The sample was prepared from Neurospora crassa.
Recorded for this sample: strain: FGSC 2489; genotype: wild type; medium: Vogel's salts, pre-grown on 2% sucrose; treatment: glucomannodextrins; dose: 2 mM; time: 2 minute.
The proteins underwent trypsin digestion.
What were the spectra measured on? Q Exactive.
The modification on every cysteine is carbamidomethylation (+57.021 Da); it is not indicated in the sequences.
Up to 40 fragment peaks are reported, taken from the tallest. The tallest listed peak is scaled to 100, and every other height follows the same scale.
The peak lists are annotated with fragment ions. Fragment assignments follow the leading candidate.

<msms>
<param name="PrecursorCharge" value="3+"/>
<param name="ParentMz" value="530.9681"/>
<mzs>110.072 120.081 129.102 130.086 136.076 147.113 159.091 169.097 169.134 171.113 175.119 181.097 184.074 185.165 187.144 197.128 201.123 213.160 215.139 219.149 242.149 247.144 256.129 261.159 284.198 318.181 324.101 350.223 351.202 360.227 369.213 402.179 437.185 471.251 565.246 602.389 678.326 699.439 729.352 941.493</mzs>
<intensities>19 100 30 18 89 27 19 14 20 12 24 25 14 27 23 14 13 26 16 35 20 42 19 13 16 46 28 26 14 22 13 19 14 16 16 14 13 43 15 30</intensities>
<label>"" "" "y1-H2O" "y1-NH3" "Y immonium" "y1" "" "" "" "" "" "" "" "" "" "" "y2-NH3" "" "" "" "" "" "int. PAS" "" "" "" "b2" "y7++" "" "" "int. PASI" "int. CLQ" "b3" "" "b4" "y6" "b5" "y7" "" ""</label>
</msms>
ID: YCLQLLTPASILAK
Est. probability: 0.99
Molecular formula: C73H123N17O20S; Calculated monoisotopic mass: 1589.8851 Da; Precursor mass error: -1.7 ppm; Bonds covered: 7 of 13; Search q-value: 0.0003; Source protein: RuvB-like helicase 1 (hel-1, Q8WZS3); Position in protein: 406-419; Protein's organism: Neurospora crassa; Measured neutral mass: 1589.882 Da; Residues the ladder does not order: Y1-C2, L6-T7, A9-A13